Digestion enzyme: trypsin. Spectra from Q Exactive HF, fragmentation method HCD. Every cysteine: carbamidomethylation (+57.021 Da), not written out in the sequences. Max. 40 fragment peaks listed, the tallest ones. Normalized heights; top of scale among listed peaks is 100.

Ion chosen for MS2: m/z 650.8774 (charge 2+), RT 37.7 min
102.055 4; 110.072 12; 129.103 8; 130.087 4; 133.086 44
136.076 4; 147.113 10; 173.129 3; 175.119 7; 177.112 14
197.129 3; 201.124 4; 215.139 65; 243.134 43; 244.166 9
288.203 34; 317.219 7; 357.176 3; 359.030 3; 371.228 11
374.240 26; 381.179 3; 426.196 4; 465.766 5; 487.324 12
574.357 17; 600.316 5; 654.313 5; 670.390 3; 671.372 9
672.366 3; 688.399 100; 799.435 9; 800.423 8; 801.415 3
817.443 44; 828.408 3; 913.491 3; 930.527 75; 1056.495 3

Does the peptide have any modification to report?
No, there is none to report.

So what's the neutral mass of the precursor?
Evaluating 2 × (m/z − 1.00728) gives 1299.740 Da.

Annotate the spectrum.
102.055 E immonium, 129.103 y1-H2O, 130.087 y1-NH3, 147.113 y1, 173.129 SL-CO internal, 201.124 SL internal, 215.139 a2, 243.134 b2, 317.219 y3, 357.176 LEN internal, 371.228 b3, 374.240 y4, 465.766 y9^2, 487.324 y5, 574.357 y6, 670.390 y7-H2O, 671.372 y7-NH3, 688.399 y7, 799.435 y8-H2O, 800.423 y8-NH3, 817.443 y8, 913.491 y9-NH3, 930.527 y9

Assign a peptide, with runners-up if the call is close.
LEKLENSLGGIK
Assignment confidence: almost certain, 99%